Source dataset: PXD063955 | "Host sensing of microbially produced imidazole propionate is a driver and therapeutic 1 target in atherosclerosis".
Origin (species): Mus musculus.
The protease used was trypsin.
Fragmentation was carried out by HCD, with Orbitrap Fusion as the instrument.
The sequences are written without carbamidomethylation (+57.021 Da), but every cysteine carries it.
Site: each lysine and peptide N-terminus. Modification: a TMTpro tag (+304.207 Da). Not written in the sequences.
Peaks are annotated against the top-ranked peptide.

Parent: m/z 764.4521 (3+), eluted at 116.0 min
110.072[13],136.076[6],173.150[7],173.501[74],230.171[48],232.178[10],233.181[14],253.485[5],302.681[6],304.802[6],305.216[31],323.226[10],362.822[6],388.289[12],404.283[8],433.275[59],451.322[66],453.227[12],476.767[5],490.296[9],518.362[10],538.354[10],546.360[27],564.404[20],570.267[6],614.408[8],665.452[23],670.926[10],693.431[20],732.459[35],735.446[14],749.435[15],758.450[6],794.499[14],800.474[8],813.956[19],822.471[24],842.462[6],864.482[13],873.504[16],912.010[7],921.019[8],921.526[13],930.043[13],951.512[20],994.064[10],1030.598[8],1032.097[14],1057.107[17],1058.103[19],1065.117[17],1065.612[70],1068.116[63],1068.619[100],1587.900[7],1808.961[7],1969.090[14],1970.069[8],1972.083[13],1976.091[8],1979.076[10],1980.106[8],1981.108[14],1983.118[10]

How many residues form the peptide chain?
Residue count: 11.

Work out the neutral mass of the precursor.
From (m/z − 1.00728) × 3 we get 2290.334 Da.

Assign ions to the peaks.
cleaved tag	305.216
b(1)	433.275
y(1)	451.322
a(2)	518.362
b(2)	546.360
y(2)	564.404
y(3)	665.452
y(6)++	670.926
b(3)	693.431
y(7)++	735.446
b(7)++	749.435
precursor-H2O+++	758.450
y(4)	794.499
b(8)++	813.956
b(4)	822.471
b(9)++	864.482
y(9)++	873.504
b(10)-H2O++	912.010
b(10)++	921.019
y(10)-NH3++	921.526
y(10)++	930.043
b(5)	951.512

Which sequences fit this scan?
QIFEENKETLK - secure